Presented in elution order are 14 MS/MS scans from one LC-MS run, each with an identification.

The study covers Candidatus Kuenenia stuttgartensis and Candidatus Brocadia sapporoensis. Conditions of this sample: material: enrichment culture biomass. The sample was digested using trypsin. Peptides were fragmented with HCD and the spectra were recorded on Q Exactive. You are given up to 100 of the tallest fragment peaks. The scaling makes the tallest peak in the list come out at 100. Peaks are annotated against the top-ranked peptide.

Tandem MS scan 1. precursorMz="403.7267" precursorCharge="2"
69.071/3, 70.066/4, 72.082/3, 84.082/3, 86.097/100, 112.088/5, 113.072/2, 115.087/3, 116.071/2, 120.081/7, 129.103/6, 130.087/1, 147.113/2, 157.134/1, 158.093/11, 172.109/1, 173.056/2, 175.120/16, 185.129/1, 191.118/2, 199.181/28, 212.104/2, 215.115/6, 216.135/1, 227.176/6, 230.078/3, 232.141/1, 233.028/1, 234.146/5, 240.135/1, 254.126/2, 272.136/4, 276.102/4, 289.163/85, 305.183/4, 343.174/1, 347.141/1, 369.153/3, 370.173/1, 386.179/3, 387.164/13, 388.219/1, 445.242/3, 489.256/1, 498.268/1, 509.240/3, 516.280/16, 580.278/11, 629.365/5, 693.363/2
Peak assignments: y1 +K 147.11; y2 +S 234.15; y3 +A 305.18; y5 +GM(ox) 509.24; y6 +A 580.28; y7 +L 693.36; b2 +IL 227.18; y1-H2O 129.10; y1-NH3 130.09; y2-H2O 216.14; y4-CH4SO 388.22; y5-CH4SO 445.24; y6-CH4SO 516.28; y7-CH4SO 629.37; a2 199.18; LA-CO internal 157.13; LA internal 185.13; AGM(ox) internal 276.10; AGM(ox)A internal 347.14; Imm-K-NH3 84.08; Imm-L/I 86.10
Likeliest peptide: ILAGM(ox)ASK - 99%

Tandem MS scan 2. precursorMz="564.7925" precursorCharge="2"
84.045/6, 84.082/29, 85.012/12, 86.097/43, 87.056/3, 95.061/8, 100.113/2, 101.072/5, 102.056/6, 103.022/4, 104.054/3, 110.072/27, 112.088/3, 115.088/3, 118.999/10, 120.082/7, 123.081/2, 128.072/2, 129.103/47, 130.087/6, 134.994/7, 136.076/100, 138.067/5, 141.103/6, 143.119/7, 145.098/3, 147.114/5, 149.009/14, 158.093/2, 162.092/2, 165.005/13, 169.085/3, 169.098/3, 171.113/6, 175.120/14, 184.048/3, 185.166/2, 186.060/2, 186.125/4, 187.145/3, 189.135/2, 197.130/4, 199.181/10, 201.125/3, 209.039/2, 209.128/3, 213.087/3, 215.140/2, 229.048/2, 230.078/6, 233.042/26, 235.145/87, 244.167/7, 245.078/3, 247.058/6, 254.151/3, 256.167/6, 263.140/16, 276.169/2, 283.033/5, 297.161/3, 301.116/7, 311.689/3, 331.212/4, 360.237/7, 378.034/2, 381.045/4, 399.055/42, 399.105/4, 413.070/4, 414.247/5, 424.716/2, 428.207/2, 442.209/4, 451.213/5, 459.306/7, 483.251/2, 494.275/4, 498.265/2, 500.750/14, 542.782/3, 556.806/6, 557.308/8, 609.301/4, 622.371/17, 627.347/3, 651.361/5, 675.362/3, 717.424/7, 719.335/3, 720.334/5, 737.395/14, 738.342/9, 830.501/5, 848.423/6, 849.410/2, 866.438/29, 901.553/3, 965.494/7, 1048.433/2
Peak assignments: y1 +K 147.11; y3 +GR 360.24; y4 +V 459.31; y5 +Y 622.37; y5++ 311.69; y6 +D 737.40; y7 +E 866.44; b2 +YV 263.14; y1-H2O 129.10; y1-NH3 130.09; y7-H2O 848.42; y7-NH3 849.41; y7-H2O++ 424.72; a2 235.15; Imm-E-H2O 84.05; Imm-K-NH3 84.08; Imm-E 102.06; Imm-R-NH3 112.09; Imm-Y 136.08
Likeliest peptide: YVEDYVGRK - 99%

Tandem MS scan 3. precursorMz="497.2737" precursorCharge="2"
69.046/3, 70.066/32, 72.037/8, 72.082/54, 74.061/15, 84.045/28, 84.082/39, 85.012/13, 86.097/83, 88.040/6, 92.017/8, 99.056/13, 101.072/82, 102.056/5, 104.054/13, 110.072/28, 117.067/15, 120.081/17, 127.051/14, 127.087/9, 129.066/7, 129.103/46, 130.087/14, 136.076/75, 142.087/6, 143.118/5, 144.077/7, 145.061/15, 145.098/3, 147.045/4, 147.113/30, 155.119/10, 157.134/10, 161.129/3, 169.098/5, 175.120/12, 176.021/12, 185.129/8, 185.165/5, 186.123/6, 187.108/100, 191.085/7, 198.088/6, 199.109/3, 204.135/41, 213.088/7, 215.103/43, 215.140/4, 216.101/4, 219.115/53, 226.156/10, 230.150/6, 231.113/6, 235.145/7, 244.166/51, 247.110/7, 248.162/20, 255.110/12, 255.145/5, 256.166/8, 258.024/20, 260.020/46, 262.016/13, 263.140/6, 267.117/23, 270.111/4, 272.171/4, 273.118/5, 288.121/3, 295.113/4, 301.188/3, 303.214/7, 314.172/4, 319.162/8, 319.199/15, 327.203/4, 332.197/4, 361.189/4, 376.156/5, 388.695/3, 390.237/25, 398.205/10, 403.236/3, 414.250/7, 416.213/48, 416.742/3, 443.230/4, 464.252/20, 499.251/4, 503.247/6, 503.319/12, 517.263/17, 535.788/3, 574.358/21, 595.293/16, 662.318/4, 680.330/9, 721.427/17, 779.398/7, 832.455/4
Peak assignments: y1 +K 147.11; y2 +T 248.16; y3 +A 319.20; y4 +A 390.24; y5 +I 503.32; y6 +A 574.36; y7 +F 721.43; b2 +GS 145.06; b3 +Q 273.12; y1-H2O 129.10; y1-NH3 130.09; y2-H2O 230.15; y3-H2O 301.19; y8-NH3 832.46; b2-H2O 127.05; b3-H2O 255.11; a2 117.07; AIA internal 256.17; AIAA internal 327.20; FAI internal 332.20; FAIA internal 403.24; Imm-T 74.06; Imm-Q-NH3 84.05; Imm-K-NH3 84.08; Imm-L/I 86.10; Imm-Q 101.07; Imm-F 120.08
Likeliest peptide: GSQFAIAATK - 99%
Probably mixed in: DVVYTPDGK (2+), giving y2 204.14; b2 215.10; b3 314.17; y3 319.16; y4 416.21; y5 517.26; y6 680.33; y7 779.40

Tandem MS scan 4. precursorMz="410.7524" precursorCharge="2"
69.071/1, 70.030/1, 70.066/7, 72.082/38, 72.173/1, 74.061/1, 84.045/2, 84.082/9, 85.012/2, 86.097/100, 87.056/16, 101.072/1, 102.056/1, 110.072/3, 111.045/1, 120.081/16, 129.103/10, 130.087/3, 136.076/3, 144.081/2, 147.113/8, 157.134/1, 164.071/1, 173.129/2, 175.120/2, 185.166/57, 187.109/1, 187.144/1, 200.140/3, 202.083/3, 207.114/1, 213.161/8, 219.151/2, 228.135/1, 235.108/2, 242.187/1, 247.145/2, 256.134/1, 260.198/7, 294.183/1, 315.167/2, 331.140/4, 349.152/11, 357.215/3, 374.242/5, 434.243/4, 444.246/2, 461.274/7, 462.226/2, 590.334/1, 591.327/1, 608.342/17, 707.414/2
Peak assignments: y1 +K 147.11; y2 +L 260.20; y3 +N 374.24; y4 +S 461.27; y5 +F 608.34; y6 +V 707.41; b2 +LV 213.16; y1-H2O 129.10; y1-NH3 130.09; y2-H2O 242.19; y3-NH3 357.22; y4-NH3 444.25; y5-H2O 590.33; a2 185.17; NL-CO internal 200.14; SN internal 202.08; FS-CO internal 207.11; VF-CO internal 219.15; NL internal 228.14; FS internal 235.11; VF internal 247.15; SNL internal 315.17; FSN-H2O internal 331.14; FSN internal 349.15; Imm-V 72.08; Imm-K-NH3 84.08; Imm-L/I 86.10; Imm-N 87.06; Imm-F 120.08
Likeliest peptide: LVFSNLK - 99%

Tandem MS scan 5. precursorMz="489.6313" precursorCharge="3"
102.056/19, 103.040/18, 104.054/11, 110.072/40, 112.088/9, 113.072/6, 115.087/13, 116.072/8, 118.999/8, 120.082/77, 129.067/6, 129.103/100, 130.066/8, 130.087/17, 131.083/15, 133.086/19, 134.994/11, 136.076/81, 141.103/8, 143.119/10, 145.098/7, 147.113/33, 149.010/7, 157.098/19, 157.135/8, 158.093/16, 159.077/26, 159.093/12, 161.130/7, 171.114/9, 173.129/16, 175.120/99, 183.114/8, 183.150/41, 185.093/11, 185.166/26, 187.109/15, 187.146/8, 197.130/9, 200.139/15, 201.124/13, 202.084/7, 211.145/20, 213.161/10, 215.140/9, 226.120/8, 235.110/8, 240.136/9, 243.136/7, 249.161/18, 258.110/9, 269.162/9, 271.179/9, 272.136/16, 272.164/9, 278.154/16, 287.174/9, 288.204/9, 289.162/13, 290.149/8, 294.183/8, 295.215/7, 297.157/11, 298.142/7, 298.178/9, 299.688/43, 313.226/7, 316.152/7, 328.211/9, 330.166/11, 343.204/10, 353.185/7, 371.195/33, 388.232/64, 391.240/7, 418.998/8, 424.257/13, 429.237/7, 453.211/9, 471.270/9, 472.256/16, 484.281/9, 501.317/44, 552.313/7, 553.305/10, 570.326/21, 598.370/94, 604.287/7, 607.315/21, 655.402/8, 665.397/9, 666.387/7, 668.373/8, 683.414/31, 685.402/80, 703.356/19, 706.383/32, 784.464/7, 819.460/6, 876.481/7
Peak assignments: y1 +R 175.12; y2 +N 289.16; y3 +V 388.23; y4 +I 501.32; y5 +P 598.37; y5++ 299.69; y6 +S 685.40; y6++ 343.20; y7 +V 784.46; b2 +AK 200.14; b3 +I 313.23; b5 +EQ 570.33; b6 +L 683.41; y1-NH3 158.09; y2-NH3 272.14; y6-NH3 668.37; b2-NH3 183.11; b3-H2O 295.22; b4-H2O 424.26; b5-H2O 552.31; b5-NH3 553.31; b6-H2O 665.40; b6-NH3 666.39; SPI internal 298.18; IEQ-H2O internal 353.19; IEQ internal 371.20; IEQL internal 484.28; Imm-E 102.06; Imm-R-NH3 112.09
Likeliest peptide: AKIEQLVSPIVNR - 99%

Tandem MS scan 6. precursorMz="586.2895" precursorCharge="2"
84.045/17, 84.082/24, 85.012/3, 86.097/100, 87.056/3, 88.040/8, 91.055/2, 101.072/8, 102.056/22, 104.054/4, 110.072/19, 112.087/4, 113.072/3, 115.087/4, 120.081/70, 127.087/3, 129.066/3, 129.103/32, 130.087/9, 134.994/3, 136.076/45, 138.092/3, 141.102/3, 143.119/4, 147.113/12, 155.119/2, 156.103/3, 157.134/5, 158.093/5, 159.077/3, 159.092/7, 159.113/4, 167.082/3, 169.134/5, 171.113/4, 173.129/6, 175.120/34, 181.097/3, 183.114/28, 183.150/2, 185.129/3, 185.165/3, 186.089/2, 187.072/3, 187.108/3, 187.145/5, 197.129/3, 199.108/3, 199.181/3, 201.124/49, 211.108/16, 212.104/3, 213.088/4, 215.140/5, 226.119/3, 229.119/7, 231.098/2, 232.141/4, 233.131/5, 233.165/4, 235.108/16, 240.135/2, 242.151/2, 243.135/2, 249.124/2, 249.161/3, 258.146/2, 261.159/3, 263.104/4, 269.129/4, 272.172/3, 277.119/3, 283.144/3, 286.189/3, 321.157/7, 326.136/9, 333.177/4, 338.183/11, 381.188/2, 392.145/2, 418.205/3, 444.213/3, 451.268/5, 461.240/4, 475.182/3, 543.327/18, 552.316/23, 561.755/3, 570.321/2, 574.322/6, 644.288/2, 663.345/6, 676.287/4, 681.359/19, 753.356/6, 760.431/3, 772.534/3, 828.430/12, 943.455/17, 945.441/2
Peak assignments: y1 +R 175.12; y2 +Y 338.18; y3 +I 451.27; y4 +T 552.32; y5 +E 681.36; y6 +F 828.43; y7 +D 943.46; b2 +EV 229.12; y1-NH3 158.09; y2-NH3 321.16; y5-H2O 663.35; b2-H2O 211.11; b3-H2O 326.14; a1 102.06; a2 201.12; TI-CO internal 187.15; TI-H2O internal 197.13; ET-H2O internal 213.09; TI internal 215.14; ET internal 231.10; DF-CO internal 235.11; FE-CO internal 249.12; DF internal 263.10; FE internal 277.12; DFE internal 392.15; Imm-E-H2O 84.05; Imm-L/I 86.10; Imm-D 88.04; Imm-R-NH3 112.09; Imm-F 120.08; Imm-Y 136.08
Likeliest peptide: EVDFETIYR - 99%

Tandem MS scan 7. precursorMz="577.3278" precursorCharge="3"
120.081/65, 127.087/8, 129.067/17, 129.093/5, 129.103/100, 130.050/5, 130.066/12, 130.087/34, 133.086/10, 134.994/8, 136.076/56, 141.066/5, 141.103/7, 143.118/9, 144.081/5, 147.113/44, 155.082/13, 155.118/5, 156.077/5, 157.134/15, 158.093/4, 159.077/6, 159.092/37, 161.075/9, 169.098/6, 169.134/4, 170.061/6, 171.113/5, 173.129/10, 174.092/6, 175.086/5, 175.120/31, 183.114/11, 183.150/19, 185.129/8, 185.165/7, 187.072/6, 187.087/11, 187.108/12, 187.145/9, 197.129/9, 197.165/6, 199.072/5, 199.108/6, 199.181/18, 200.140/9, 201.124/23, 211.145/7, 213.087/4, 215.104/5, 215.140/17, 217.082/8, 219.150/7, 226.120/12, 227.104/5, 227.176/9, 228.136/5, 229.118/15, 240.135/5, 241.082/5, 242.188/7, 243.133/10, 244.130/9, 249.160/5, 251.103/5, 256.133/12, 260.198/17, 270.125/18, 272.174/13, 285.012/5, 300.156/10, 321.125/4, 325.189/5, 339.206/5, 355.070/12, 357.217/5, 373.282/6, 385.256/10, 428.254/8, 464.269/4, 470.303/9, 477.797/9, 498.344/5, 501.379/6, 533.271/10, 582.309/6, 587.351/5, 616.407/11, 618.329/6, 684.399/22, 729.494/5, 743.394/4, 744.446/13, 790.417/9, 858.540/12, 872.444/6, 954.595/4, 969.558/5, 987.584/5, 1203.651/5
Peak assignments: y1 +K 147.11; y2 +L 260.20; y3 +L 373.28; y3++ 187.15; y4 +K 501.38; y5 +D 616.41; y6 +I 729.49; y7 +E 858.54; y8 +E 987.58; y10 +SE 1203.65; b2 +KA 200.14; b4 +ID 428.25; b7 +VSE 743.39; b8 +E 872.44; y1-H2O 129.10; y1-NH3 130.09; y2-H2O 242.19; y8-H2O 969.56; b2-NH3 183.11
Likeliest peptide: KAIDVSEEEIDKLLK - 99%

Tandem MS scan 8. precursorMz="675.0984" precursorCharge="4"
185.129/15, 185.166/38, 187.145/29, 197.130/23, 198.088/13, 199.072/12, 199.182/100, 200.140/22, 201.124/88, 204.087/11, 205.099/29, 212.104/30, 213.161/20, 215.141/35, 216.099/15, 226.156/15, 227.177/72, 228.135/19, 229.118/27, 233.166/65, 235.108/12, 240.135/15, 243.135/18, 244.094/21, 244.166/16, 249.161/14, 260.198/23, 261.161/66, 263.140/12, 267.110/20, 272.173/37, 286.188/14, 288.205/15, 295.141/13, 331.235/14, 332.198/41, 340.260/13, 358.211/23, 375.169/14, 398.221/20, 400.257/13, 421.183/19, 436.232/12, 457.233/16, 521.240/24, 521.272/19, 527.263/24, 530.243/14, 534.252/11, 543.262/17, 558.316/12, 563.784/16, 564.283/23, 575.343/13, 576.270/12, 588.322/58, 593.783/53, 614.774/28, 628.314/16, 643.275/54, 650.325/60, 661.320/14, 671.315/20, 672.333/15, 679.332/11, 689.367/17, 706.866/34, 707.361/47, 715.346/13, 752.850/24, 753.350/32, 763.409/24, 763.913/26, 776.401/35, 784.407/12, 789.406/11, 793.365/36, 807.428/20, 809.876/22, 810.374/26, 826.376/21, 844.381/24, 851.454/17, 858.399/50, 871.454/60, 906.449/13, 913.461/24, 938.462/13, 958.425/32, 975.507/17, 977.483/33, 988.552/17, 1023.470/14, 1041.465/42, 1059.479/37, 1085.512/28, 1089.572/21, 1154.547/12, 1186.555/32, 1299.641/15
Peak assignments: y2 +LK 260.20; y3 +A 331.24; y5 +PC(cam) 588.32; y6 +T 689.37; y7 +S 776.40; y8 +H 913.46; y8++ 457.23; y10 +GD 1085.51; y10++ 543.26; y11 +T 1186.56; y11++ 593.78; y12 +I 1299.64; y12++ 650.33; y13++ +I 706.87; y14++ +L 763.41; b2 +LF 261.16; b3 +H 398.22; b4 +E 527.26; b5 +T 628.31; b6 +S 715.35; b7 +E 844.38; b8 +N 958.43; b9 +T 1059.48; b9++ 530.24; y10-H2O++ 534.25; b7-H2O 826.38; b9-H2O 1041.47; b9-H2O++ 521.24; b10-H2O 1154.55; a2 233.17; LLI internal 340.26; y14++ isotope 763.91
Likeliest peptide: LFHETSENTLLIITGDHSTPC(cam)ALK - 99%

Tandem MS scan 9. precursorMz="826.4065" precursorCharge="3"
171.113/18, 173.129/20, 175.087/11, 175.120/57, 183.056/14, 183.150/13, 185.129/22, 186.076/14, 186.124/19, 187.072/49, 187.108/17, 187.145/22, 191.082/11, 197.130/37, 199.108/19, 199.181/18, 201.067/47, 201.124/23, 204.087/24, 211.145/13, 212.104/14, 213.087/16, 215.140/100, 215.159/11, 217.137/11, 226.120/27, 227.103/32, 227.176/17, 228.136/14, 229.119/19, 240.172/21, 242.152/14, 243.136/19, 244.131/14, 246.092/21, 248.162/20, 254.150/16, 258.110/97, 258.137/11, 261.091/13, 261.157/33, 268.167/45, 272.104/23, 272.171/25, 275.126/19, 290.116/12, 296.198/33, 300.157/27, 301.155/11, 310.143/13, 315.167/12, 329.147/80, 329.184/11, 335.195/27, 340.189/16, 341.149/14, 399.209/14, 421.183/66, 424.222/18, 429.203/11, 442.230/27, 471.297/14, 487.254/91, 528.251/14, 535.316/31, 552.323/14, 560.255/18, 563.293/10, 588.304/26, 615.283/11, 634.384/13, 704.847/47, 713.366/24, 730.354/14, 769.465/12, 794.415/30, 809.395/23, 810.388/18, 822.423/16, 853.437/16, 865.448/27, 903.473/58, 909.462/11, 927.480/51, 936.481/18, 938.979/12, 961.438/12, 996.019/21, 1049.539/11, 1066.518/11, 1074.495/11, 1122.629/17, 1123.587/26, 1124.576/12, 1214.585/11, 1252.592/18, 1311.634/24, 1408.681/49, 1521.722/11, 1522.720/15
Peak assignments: y2 +TK 248.16; y3 +S 335.20; y5 +SI 535.32; y6 +V 634.38; y7 +C(cam) 794.42; y8 +A 865.45; y9 +A 936.48; y11 +DY 1214.59; y12 +P 1311.63; y13 +P 1408.68; y13++ 704.85; y14 +N 1522.72; b2 +EI 243.14; b3 +P 340.19; y8-H2O++ 424.22; b8-H2O 809.40; a2 215.14; IPG internal 268.17; PPD internal 310.14; EGK internal 315.17; PGIM internal 399.21; PGIME internal 528.25; PPDYAA internal 615.28
Likeliest peptide: EIPGIMEGKNPPDYAAC(cam)VSISTK - 98%

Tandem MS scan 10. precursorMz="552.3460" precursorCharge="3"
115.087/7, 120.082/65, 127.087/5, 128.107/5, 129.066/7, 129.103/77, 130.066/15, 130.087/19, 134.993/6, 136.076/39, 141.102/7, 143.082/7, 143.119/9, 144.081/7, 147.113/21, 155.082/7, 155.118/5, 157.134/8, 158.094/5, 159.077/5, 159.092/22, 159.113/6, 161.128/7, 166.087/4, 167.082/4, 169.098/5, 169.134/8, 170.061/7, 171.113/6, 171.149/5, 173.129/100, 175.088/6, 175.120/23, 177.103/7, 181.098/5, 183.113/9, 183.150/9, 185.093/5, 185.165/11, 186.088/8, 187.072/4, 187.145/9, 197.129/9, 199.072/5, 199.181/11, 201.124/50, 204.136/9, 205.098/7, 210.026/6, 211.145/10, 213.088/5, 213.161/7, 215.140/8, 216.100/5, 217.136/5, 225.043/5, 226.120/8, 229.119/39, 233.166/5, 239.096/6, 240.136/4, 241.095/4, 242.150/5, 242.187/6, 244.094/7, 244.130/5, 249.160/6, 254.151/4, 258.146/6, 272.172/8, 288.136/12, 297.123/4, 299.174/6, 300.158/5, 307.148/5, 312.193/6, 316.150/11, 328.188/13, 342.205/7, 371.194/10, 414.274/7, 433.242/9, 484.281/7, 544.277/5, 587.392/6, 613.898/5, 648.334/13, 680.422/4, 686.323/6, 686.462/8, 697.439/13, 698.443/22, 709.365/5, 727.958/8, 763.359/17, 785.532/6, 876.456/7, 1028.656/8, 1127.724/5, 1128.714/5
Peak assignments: y1 +K 147.11; y5 587.39; y6 +V 686.46; y7 +V 785.53; y9 +DK 1028.66; y10 +V 1127.72; y11++ +V 613.90; y13++ +DI 727.96; b2 +SI 201.12; b3 +D 316.15; y1-H2O 129.10; y1-NH3 130.09; b2-H2O 183.11; a2 173.13; VAQ internal 299.17; DIV internal 328.19; IDI internal 342.21
Likeliest peptide: SIDIVVDKVVAQLKK - 99%

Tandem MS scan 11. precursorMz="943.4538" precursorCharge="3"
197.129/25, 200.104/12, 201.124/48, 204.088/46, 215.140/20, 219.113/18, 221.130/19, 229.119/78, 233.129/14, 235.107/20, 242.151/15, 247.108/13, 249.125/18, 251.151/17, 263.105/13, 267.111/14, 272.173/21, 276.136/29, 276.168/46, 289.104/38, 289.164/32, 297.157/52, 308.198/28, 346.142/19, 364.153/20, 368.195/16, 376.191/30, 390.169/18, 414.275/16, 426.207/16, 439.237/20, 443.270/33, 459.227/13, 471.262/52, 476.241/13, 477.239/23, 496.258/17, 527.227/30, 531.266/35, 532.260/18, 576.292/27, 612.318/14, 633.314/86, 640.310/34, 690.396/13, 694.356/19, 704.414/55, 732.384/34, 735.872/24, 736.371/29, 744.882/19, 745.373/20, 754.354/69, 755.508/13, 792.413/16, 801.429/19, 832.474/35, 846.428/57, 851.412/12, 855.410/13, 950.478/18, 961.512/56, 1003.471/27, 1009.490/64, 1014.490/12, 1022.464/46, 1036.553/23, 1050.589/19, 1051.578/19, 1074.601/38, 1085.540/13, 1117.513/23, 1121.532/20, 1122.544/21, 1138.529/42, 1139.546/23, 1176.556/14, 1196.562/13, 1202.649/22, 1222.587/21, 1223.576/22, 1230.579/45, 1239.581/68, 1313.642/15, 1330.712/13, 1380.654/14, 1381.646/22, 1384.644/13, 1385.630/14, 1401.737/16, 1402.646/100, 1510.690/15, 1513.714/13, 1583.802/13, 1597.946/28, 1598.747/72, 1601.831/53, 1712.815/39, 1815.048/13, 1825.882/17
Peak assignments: y2 +TR 276.17; y3 +Y 439.24; y4 +H 576.29; y5 +G 633.31; y6 +V 732.38; y7 +N 846.43; y8 +Y 1009.49; y9 +E 1138.53; y10 +T 1239.58; y11 +Y 1402.65; y13 +PV 1598.75; y14 +N 1712.82; y15 +L 1825.88; y19++ 1176.56; b2 +ID 229.12; b3 +F 376.19; b4 +T 477.24; b8 1003.47; b10 +LN 1230.58; y11-H2O 1384.64; y11-NH3 1385.63; b4-H2O 459.23; a2 201.12; DFT-H2O internal 346.14; DFT internal 364.15; PYE internal 390.17; PYEH internal 527.23; PYEHL internal 640.31; PYEHLN internal 754.35
Likeliest peptide: IDFTPYEHLNPVYTEYNVGHYTR - 99%

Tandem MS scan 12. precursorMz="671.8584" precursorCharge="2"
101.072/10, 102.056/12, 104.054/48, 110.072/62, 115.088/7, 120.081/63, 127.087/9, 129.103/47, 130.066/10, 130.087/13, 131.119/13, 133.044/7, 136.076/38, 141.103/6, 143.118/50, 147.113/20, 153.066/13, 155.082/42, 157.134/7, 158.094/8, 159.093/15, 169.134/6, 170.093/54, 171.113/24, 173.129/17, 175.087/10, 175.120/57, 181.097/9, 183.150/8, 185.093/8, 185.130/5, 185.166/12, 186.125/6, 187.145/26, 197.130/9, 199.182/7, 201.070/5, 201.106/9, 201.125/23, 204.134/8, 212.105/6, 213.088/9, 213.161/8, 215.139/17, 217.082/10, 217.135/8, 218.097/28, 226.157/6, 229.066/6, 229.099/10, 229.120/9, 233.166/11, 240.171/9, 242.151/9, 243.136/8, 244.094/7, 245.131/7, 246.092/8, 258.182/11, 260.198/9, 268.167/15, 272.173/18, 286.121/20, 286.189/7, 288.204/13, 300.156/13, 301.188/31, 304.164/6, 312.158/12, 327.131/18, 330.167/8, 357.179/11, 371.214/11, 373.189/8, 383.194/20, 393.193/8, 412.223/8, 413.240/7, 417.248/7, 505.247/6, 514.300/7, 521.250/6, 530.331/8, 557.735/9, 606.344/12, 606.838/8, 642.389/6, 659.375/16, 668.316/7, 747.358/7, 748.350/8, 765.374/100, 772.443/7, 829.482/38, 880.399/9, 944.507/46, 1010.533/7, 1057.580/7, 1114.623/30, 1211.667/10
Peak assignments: y1 +R 175.12; y2 +E 304.16; y3 +L 417.25; y4 +L 530.33; y5 +E 659.38; y7 +GI 829.48; y8 +D 944.51; y9 +I 1057.58; y10 +G 1114.62; y11 +P 1211.67; y11++ 606.34; b2 +MP 229.10; b3 +G 286.12; y1-NH3 158.09; a2 201.11; PGI internal 268.17; GIE internal 300.16; PGID internal 383.19; GIEL internal 413.24; Imm-E 102.06; Imm-M 104.05
Likeliest peptide: MPGIDGIELLER - 99%

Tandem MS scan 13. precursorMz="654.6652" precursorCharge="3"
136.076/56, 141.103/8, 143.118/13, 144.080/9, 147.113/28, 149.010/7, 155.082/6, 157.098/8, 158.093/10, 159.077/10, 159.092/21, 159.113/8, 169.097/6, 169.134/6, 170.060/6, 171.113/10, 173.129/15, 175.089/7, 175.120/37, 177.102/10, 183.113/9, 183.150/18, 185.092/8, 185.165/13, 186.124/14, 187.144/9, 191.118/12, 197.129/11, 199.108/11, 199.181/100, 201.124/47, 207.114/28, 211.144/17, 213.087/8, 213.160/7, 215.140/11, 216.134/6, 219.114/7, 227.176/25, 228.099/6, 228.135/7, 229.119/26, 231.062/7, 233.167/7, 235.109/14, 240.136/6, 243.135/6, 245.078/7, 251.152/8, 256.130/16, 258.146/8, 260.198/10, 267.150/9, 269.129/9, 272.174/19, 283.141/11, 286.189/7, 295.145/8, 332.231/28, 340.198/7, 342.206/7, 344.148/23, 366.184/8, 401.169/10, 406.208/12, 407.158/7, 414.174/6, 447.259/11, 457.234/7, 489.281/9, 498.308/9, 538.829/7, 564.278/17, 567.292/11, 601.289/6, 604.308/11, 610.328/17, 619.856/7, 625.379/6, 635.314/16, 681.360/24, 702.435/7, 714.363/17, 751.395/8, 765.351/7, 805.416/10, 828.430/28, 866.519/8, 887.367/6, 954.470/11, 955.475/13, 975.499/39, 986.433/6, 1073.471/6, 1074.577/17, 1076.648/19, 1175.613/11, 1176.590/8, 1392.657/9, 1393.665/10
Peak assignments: y1 +K 147.11; y3 +GK 332.23; y4 +D 447.26; y5 +Y 610.33; y6 +A 681.36; y7 +F 828.43; y8 +F 975.50; y9 +V 1074.58; y10 +T 1175.61; y12 +GC(cam) 1392.66; b2 +LL 227.18; b3 +D 342.21; b4 +D 457.23; y7-NH3++ 406.21; a2 199.18; LDD internal 344.15; FFA internal 366.18; DDLG internal 401.17; AYDG internal 407.16; Imm-Y 136.08; y12 isotope 1393.67
Likeliest peptide: LLDDLGC(cam)TVFFAYDGKK - 99%

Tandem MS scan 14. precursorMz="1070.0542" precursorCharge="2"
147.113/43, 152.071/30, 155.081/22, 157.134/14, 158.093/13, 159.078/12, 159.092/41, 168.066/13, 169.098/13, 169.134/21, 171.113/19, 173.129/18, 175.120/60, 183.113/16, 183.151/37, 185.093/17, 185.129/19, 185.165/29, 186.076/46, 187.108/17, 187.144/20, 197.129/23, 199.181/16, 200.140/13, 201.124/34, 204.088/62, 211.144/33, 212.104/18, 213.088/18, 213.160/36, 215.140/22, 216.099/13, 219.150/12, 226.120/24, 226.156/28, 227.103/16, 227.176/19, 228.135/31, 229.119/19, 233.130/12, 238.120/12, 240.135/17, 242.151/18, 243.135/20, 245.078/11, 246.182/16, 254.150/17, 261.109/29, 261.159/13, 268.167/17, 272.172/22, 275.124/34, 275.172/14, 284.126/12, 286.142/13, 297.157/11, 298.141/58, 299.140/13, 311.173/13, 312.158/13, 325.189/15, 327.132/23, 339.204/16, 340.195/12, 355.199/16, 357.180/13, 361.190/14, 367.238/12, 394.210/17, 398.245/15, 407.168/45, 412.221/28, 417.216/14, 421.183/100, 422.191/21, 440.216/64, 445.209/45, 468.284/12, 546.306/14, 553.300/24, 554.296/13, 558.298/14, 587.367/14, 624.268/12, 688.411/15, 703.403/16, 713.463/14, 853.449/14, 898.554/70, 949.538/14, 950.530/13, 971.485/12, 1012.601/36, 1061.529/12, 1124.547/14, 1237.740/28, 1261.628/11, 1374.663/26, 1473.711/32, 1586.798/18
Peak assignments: y1 +R 175.12; y5 546.31; y12 1374.66; y13 +V 1473.71; y14 +I 1586.80; b3 +(pyro)-QNT 327.13; b4 +I 440.22; b5 +L 553.30; b10 1124.55; y1-NH3 158.09; a3 299.14; a4 412.22; precursor-NH3++ 1061.53
Likeliest peptide: (pyro)-QNTILIVDDEENILNSLGR - 85%